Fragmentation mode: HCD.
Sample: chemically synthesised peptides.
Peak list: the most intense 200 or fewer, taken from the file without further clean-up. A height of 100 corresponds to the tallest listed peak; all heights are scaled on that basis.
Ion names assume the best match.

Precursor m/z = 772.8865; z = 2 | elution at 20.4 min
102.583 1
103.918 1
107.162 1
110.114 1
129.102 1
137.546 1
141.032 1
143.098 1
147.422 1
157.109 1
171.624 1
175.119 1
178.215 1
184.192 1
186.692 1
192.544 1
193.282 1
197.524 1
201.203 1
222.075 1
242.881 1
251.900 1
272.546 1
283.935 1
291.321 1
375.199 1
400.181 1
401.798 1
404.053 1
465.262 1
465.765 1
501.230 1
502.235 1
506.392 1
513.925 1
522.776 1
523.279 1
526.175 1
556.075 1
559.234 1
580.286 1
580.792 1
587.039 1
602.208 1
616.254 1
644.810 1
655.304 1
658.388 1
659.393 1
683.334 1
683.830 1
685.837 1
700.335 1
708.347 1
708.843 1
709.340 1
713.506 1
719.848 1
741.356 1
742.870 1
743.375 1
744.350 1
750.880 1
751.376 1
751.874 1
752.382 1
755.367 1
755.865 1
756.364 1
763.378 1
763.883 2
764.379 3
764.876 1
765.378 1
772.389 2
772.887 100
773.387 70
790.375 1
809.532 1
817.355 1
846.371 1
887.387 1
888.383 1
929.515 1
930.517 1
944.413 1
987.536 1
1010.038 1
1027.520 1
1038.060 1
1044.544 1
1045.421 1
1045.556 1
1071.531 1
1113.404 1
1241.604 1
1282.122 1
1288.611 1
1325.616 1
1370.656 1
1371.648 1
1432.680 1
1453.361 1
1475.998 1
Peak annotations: y1+ +R 175.119, y3+ +AE 375.199, y6+ +GLL 658.388, y8+ +RD 929.515, y8++ 465.262, y9+ +D 1044.544, y9++ 522.776, y10++ +D 580.286, y11+ +E 1288.611, y11++ 644.810, y12++ +Q 708.843, b4+ 501.230, b5+ +D 616.254, b7+ +RD 887.387, b8+ +G 944.413, b11+ +LLA 1241.604, b12+ +E 1370.656, b12++ 685.837, y1-H2O+ 157.109, y9-NH3+ 1027.520, precursor-H2O++ 763.883, precursor-NH3++ 764.379, precursor++ 772.887, y8++ isotope 465.765, b4+ isotope 502.235, y9++ isotope 523.279, y6+ isotope 659.393, y12++ isotope 709.340, precursor-NH3++ isotope 764.876, precursor-NH3++ 2nd isotope 765.378, precursor++ isotope 773.387, b7+ isotope 888.383, y8+ isotope 930.517, y9+ isotope 1045.556, b12+ isotope 1371.648
Ranking:
- KQEDDRDGLLAER (confidence 99%)
PTMs: none
Chemical formula: C62H105N21O25
Mass error: -0.4 ppm
Bonds covered: 10 of 12
Measured neutral mass: 1543.758 Da